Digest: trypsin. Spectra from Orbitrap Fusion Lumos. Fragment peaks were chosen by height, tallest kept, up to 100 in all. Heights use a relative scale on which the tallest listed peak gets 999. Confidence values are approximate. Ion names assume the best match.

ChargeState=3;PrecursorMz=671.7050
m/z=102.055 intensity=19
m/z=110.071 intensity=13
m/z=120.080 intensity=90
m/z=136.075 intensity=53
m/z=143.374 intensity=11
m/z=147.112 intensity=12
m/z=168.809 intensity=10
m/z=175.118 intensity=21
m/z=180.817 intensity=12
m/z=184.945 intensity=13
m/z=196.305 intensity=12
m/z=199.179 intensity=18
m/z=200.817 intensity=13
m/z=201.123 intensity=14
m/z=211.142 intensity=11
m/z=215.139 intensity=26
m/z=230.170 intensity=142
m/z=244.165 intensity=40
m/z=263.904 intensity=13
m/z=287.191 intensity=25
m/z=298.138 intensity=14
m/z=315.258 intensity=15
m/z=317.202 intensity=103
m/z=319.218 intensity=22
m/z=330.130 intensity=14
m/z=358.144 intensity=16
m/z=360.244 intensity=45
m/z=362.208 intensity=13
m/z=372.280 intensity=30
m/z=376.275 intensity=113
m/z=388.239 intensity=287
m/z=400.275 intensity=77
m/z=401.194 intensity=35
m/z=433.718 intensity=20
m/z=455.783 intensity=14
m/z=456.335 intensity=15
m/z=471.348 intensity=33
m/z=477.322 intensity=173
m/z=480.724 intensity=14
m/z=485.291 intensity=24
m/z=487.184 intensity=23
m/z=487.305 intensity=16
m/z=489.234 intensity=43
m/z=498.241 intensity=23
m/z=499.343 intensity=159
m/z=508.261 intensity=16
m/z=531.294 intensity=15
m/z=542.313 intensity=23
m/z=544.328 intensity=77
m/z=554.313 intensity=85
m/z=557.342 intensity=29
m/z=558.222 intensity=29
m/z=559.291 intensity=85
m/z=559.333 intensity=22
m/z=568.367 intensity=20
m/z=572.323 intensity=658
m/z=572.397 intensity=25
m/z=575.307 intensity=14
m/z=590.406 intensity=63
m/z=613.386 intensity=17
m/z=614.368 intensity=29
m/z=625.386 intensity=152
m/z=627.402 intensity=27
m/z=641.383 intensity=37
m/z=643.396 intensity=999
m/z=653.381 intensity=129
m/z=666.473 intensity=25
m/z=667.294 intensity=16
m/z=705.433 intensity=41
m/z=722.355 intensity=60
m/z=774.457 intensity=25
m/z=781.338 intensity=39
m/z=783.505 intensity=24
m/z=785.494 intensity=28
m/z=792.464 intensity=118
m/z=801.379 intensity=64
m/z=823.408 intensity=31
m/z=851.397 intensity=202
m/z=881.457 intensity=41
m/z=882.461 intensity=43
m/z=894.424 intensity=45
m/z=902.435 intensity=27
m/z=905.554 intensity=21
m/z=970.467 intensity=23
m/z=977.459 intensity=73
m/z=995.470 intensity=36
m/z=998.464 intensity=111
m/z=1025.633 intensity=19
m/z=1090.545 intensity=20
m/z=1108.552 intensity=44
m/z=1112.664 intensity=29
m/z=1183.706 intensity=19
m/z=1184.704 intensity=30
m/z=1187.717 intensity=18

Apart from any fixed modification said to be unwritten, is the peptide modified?
Yes, it has a TMT 6/10/11-plex tag on K17.

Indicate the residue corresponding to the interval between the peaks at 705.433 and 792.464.
It works out to 87.031, which fits serine (S) (residue mass 87.032).

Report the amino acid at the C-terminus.
That is lysine (K).

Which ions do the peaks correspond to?
110.071 is H immonium, 230.170 is intact tag, 287.191 is y3-NH3 2+, 376.275 is y1, 477.322 is y2, 489.234 is b10-H2O 2+, 498.241 is b10 2+, 572.397 is y3-H2O, 590.406 is y3, 667.294 is b7, 705.433 is y4, 774.457 is y5-H2O, 781.338 is b8, 792.464 is y5, 894.424 is b9, 905.554 is y6, 977.459 is b10-H2O, 995.470 is b10, 1090.545 is b11-H2O, 1108.552 is b11

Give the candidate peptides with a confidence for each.
NGGLGHMNITLLSDLTK[TMT6plex]
Probability: 0.99

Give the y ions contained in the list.
y1, y2, y3, y4, y5 and y6.

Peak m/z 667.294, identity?
For m/z 667.294, the assignment is b7: the first 7 residues (NGGLGHM), charge 1+.

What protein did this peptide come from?
Thioredoxin-dependent peroxide reductase, mitochondrial (PRDX3, A0ABI7WRS3), residues 151 to 167.